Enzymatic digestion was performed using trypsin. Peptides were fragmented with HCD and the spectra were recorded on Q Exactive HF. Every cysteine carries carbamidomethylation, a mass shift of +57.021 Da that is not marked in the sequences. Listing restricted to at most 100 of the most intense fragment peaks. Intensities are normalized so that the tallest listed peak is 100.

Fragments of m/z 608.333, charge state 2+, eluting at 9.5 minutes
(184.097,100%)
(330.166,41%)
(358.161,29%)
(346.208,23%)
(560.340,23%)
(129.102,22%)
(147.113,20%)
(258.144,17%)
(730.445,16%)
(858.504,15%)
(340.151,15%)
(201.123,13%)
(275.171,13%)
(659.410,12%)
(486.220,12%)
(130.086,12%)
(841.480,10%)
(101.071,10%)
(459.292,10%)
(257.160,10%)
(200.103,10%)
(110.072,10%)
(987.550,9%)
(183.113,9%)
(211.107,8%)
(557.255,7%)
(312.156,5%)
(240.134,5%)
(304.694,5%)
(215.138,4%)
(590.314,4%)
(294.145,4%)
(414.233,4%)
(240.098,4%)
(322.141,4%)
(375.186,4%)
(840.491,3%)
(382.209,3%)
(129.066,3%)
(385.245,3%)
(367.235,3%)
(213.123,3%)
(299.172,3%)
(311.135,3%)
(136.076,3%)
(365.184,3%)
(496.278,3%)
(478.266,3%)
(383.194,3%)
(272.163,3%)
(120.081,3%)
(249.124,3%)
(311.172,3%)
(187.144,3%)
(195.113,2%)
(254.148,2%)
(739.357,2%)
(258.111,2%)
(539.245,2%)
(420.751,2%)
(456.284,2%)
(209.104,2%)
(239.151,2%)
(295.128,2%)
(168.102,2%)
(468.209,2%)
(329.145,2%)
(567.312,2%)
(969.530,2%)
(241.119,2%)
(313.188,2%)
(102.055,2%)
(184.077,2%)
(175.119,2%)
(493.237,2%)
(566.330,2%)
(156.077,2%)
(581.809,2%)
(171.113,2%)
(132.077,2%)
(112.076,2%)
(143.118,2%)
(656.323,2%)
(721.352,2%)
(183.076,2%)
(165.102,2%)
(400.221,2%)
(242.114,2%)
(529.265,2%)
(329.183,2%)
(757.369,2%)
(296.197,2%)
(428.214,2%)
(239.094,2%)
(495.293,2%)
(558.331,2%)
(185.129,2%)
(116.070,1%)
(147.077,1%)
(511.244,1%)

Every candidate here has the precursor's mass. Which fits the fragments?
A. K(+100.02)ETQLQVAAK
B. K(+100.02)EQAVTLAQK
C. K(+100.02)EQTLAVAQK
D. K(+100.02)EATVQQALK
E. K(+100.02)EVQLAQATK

B, that is, K(+100.02)EQAVTLAQK.

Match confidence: near certain
Peak identities: 101.071 = imm Q, 102.055 = imm E, 129.102 = y1-H2O, 130.086 = y1-NH3, 143.118 = int. AV-CO, 147.113 = y1, 171.113 = int. AV, 185.129 = int. LA, 187.144 = int. TL-CO, 200.103 = int. QA, 201.123 = a1, 215.138 = int. TL, 240.098 = int. EQ-H2O, 257.160 = y2-H2O, 258.111 = int. EQ, 258.144 = y2-NH3, 272.163 = y5-NH3^2, 275.171 = y2, 299.172 = int. QAV, 311.135 = int. EQA-H2O, 313.188 = int. LAQ, 329.145 = int. EQA, 329.183 = y3-NH3, 330.166 = a2, 340.151 = b2-H2O, 346.208 = y3, 358.161 = b2, 385.245 = int. AVTL, 400.221 = int. QAVT, 414.233 = int. TLAQ, 420.751 = y8-H2O^2, 428.214 = int. EQAV, 459.292 = y4, 468.209 = b3-H2O, 486.220 = b3, 529.265 = a4, 539.245 = b4-H2O, 557.255 = b4, 560.340 = y5, 656.323 = b5, 659.410 = y6, 730.445 = y7, 739.357 = b6-H2O, 757.369 = b6, 840.491 = y8-H2O, 841.480 = y8-NH3, 858.504 = y8, 969.530 = y9-H2O, 987.550 = y9